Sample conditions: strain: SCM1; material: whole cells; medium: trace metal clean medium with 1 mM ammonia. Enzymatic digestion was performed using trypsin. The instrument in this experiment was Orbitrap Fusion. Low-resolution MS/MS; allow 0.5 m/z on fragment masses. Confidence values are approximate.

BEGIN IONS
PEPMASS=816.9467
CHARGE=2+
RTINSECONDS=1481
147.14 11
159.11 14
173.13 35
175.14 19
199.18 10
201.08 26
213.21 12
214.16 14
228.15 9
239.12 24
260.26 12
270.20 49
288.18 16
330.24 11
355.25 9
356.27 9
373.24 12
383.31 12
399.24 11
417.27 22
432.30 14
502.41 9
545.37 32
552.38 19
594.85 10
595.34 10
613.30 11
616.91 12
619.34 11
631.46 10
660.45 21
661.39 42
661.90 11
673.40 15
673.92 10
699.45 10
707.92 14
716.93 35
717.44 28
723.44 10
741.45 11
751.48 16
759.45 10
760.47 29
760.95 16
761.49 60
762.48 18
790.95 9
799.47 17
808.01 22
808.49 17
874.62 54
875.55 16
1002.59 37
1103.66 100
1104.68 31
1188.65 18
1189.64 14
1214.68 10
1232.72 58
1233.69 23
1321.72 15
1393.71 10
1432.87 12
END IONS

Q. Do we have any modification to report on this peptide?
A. Nope.

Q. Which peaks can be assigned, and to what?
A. 175.14 = y1+ +R, 432.30 = y3+ +KE, 545.37 = y4+ +L, 660.45 = y5+ +D, 761.49 = y6+ +T, 874.62 = y7+ +I, 1002.59 = y8+ +Q, 1103.66 = y9+ +T, 552.38 = y9++, 1232.72 = y10+ +E, 616.91 = y10++, 673.40 = y11++ +L, 1432.87 = y12+ +S, 716.93 = y12++, 760.47 = y13++ +S, 201.08 = b2+ +IS, 288.18 = b3+ +S, 631.46 = b6+ +LET, 759.45 = b7+ +Q, 1214.68 = y10-H2O+, 270.20 = b3-H2O+, 383.31 = b4-H2O+, 613.30 = b6-H2O+, 741.45 = b7-H2O+, 173.13 = a2+, 260.26 = a3+, 373.24 = a4+, 808.01 = precursor-H2O++, 762.48 = y6+ 13C, 875.55 = y7+ 13C, 1104.68 = y9+ 13C, 1233.69 = y10+ 13C

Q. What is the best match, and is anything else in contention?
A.
1. ISSLETQITDLKER (prob. 99%)

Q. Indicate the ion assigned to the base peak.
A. What appears at m/z 1103.66 is y9+, namely the last 9 residues (TQITDLKER), charge 1+.

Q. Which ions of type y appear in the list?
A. y1, y3, y4, y5, y6, y7, y8, y9, y10, y11, y12 and y13.

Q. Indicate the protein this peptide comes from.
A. Uncharacterized protein (Nmar_0999, A9A3G3), residues 164 to 177.

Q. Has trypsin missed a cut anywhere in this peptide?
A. 1 missed, following K12.